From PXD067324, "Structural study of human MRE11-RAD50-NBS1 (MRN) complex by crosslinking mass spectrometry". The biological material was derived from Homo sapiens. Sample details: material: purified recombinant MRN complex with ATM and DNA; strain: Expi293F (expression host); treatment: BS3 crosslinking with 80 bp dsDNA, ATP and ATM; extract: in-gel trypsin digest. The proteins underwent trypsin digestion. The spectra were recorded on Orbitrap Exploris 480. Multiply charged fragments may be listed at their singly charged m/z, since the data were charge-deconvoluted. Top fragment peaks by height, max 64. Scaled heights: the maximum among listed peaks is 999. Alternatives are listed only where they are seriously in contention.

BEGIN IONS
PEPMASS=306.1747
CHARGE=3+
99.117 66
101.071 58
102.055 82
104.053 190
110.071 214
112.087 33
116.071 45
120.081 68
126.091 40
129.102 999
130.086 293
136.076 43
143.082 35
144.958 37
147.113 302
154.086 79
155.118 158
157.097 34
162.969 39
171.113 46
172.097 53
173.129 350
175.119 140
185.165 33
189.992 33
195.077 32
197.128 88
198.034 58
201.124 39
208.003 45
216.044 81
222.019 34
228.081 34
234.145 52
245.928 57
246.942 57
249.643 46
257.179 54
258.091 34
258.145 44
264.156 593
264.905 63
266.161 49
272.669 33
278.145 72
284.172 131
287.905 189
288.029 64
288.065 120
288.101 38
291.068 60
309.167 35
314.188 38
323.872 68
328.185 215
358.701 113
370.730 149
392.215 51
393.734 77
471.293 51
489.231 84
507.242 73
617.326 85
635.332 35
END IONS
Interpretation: SIVKN[Ammonia-loss]SASK
Match probability: 75%
Precursor neutral mass: 915.502 Da
Labelled peaks:
  129.102 y1-H2O
  130.086 y1-NH3
  147.113 y1
  173.129 a2
  201.124 b2
  234.145 y2
  309.167 y6 2+
  358.701 y7 2+
  392.215 y4
  489.231 y5
  617.326 y6